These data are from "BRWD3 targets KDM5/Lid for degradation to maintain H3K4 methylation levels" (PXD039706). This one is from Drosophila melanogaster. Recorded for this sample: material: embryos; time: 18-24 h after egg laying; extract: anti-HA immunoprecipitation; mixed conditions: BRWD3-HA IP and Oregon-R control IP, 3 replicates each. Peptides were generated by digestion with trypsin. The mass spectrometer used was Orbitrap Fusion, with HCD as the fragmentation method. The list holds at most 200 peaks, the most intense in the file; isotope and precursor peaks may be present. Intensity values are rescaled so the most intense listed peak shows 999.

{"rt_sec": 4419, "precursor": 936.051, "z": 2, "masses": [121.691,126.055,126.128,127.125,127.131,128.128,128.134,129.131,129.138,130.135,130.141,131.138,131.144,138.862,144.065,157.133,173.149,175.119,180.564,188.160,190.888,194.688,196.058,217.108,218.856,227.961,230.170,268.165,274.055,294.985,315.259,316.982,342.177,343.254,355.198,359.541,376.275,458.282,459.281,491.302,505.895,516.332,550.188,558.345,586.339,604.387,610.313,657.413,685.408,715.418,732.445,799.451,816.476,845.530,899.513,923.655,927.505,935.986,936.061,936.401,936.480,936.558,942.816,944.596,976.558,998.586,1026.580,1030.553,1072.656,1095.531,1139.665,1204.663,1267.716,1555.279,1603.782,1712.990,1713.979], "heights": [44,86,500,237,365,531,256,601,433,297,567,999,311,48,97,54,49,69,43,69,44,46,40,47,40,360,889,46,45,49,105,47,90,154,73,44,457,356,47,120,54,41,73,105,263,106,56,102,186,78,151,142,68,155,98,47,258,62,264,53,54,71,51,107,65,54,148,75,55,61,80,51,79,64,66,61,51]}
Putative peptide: (tmt)-IDQVNQVLQLDK(tmt), probability 99%
PTMs: a TMT 6/10/11-plex tag on the N-terminus and a TMT 6/10/11-plex tag on K12; Elemental formula: C77[13C]8H145N19[15N]2O25; Intensity explained: 77%; Cleavages seen: 11 of 11; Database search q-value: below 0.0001; Protein match: COP9 signalosome complex subunit 2 (alien, Q94899); Protein positions: 403-414; Taxon: Drosophila melanogaster; Observed mass: 1870.087 Da
Peak labels:
  131.138 reporter
  230.170 intact tag
  129.131 reporter
  130.141 reporter
  128.128 reporter
  126.128 reporter
  376.275 y1
  129.138 reporter
  127.131 reporter
  458.282 b2
  131.144 reporter
  130.135 reporter
  586.339 b3
  927.505 b6
  128.134 reporter
  127.125 reporter
  685.408 b4
  845.530 y5
  343.254 b1
  732.445 y4
  1026.580 b7
  799.451 b5
  491.302 y2
  944.596 y6
  604.387 y3
  558.345 a3
  315.259 a1
  657.413 a4
  899.513 a6
  342.177 internal QVN
  1139.665 b8
  1267.716 b9
  715.418 y4-NH3
  1072.656 y7
  998.586 a7
  459.281 b2 13C